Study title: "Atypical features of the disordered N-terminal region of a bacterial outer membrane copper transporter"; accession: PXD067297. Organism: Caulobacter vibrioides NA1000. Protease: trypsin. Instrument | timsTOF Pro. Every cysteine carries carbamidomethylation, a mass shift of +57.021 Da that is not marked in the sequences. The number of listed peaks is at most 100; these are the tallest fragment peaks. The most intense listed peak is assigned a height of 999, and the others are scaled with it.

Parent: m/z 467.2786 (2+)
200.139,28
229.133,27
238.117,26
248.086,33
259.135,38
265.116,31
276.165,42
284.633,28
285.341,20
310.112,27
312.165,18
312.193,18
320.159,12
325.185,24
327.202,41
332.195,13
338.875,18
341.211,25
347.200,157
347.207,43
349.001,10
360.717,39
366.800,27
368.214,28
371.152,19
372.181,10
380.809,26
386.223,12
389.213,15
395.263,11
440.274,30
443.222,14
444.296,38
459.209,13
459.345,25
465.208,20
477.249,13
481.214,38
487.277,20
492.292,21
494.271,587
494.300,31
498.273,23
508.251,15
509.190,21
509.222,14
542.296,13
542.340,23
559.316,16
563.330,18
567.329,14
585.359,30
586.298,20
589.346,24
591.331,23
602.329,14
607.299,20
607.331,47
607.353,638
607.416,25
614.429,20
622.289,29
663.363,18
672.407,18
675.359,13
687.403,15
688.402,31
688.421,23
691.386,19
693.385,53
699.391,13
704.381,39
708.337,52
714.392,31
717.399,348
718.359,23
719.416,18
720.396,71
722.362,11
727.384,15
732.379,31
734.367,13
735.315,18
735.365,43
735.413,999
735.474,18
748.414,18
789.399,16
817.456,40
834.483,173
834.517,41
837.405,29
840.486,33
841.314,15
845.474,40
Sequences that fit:
  VVQLFATR: very high, 99%
Mods: none; Formula: C43H72N12O11; Matched intensity: 60%; Cleavages seen: 6 of 7; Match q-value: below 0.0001; Cleavage: one end was not made by the enzyme
Fragment ions: 259.135 = y2-NH3, 276.165 = y2, 320.159 = int FAT, 327.202 = b3, 332.195 = int LFA, 347.207 = y3, 368.214 = y6^2, 477.249 = y4-NH3, 494.271 = y4, 589.346 = y5-H2O, 607.353 = y5, 717.399 = y6-H2O, 735.413 = y6, 817.456 = y7-NH3, 834.483 = y7